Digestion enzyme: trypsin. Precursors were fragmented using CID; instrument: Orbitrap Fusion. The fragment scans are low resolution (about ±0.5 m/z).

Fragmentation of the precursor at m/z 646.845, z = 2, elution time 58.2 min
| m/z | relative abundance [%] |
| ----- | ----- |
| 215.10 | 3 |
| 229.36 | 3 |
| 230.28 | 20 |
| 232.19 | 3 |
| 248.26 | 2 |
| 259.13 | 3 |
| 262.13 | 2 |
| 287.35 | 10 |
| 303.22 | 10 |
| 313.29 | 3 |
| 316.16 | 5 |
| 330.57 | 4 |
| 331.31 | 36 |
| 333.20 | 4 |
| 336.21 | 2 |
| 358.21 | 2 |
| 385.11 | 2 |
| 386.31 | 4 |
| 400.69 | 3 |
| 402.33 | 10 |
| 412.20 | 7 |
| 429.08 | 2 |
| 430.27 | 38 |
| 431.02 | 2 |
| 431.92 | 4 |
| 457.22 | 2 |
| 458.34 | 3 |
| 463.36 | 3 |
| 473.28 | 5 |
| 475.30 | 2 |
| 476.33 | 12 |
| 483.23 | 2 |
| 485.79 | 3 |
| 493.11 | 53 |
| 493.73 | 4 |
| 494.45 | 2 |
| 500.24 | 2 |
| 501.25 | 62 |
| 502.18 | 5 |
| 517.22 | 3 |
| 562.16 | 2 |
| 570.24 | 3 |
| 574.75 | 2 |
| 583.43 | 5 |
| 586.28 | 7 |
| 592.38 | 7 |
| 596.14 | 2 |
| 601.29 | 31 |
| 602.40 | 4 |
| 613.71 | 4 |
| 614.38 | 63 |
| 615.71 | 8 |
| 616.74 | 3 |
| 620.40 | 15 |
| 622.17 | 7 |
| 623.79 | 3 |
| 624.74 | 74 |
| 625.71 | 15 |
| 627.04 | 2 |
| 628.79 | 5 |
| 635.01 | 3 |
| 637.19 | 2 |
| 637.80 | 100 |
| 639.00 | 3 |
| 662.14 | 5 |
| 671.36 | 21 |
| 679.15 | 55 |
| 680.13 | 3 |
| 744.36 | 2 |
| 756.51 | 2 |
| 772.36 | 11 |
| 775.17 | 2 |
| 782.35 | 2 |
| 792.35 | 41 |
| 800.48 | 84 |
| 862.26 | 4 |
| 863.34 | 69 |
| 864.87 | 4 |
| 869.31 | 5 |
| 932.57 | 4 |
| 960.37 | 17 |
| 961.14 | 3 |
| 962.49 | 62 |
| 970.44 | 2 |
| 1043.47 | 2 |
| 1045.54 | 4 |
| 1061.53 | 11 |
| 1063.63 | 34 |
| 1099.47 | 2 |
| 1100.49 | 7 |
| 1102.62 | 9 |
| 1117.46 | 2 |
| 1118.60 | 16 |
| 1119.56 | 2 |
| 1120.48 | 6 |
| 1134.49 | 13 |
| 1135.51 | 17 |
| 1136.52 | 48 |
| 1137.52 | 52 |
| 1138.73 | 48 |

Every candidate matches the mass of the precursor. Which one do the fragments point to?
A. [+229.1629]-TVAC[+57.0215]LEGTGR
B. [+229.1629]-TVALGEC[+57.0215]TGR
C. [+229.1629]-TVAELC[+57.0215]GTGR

Best fit: B

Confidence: 0.99
Peaks accounted for:
- 215.10: y2-NH3+
- 232.19: y2+
- 303.22: a1+
- 316.16: y3-NH3+
- 331.31: b1+
- 333.20: y3+
- 402.33: a2+
- 412.20: b2-H2O+
- 430.27: b2+
- 473.28: a3+
- 493.11: y4+
- 501.25: b3+
- 502.18: b3+ iso1
- 614.38: b4+
- 622.17: y5+
- 637.80: prec-H2O++
- 671.36: b5+
- 679.15: y6+
- 680.13: y6+ iso1
- 772.36: a6+
- 782.35: b6-H2O+
- 792.35: y7+
- 800.48: b6+
- 863.34: y8+
- 960.37: b7+
- 962.49: y9+
- 1043.47: b8-H2O+
- 1061.53: b8+
- 1100.49: b9-H2O+
- 1118.60: b9+
- 1119.56: b9+ iso1